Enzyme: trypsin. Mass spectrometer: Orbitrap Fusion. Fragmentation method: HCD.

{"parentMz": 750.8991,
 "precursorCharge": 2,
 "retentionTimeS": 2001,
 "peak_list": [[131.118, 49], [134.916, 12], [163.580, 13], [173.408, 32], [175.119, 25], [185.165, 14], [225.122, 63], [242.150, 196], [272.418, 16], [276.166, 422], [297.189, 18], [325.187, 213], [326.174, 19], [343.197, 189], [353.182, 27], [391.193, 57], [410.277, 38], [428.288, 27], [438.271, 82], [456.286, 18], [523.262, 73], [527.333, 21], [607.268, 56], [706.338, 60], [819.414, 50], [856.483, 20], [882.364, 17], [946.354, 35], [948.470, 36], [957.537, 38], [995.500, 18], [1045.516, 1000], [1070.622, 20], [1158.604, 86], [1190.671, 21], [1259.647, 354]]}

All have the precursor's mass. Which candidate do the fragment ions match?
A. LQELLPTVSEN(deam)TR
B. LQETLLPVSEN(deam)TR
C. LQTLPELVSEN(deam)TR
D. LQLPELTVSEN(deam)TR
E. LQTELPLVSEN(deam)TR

LQTLPELVSEN(deam)TR (C).

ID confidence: 0.99
Peak assignments:
- y1, 175.119
- y2, 276.166
- y3, 391.193
- y5, 607.268
- y6, 706.338
- y7, 819.414
- y8, 948.470
- y9, 1045.516
- y9++, 523.262
- y10, 1158.604
- y11, 1259.647
- b2, 242.150
- b3, 343.197
- b4, 456.286
- b2-NH3, 225.122
- b3-H2O, 325.187
- b3-NH3, 326.174
- b4-H2O, 438.271
- a4, 428.288